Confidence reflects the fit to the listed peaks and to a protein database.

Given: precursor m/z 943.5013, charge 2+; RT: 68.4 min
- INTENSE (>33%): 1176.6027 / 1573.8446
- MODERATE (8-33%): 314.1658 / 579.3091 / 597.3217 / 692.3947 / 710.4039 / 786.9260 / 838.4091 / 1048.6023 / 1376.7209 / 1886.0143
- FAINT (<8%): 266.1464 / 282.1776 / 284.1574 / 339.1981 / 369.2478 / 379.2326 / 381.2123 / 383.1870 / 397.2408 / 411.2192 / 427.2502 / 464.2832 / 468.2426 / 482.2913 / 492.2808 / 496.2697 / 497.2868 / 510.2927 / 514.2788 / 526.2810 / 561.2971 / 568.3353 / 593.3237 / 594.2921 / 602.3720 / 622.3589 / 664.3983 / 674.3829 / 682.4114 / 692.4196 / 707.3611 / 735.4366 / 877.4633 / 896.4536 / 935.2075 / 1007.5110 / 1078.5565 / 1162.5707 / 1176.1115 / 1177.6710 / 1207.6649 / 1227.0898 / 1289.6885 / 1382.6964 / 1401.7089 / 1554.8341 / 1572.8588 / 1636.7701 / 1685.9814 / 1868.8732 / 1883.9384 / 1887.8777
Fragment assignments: 381.2123 = y3 +SFK | 468.2426 = y4 +S | 838.4091 = y7 +PC[Carbamidomethyl]L | 1176.6027 = y10 +PQI | 1289.6885 = y11 +L | 1376.7209 = y12 +S | 1572.8588 = y14 +PV | 786.9260 = y14++ | 314.1658 = b3 +EAL | 411.2192 = b4 +P | 510.2927 = b5 +V | 597.3217 = b6 +S | 710.4039 = b7 +L | 1048.6023 = b10 +PQI | 1554.8341 = y14-H2O | 492.2808 = b5-H2O | 579.3091 = b6-H2O | 692.3947 = b7-H2O | 682.4114 = a7 | 1886.0143 = prec | 266.1464 = int(PVS-H2O) | 282.1776 = int(ALP) | 284.1574 = int(PVS) | 397.2408 = int(LPVS)
Call: EALPVSLPQIPC[Carbamidomethyl]LSSFK
Reliability: near certain
Precursor error: -7.4 ppm
Share of listed intensity explained: 66%
Bonds covered: 8 of 16
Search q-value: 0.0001
Taxon: Homo sapiens
Observed mass: 1884.988 Da
Residues whose order the peaks leave open: E1-L3, P8-I10, P11-L13, S15-K17

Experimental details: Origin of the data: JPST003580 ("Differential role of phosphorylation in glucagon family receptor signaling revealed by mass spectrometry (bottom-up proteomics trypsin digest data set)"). Source species: Homo sapiens. FreeStyle 293-F lysates; anti-FLAG (or streptavidin) enrichment on AssayMap Bravo; reduction, alkylation, trypsin/Lys-C digest; nanoElute C18 80 min gradient on timsTOF Pro, DDA-PASEF and DIA-PASEF; Mascot search and Skyline quantification. The sample: strain: FreeStyle 293-F; material: cells; treatment: vehicle (DMSO); time: 10 min. The proteins underwent trypsin digestion.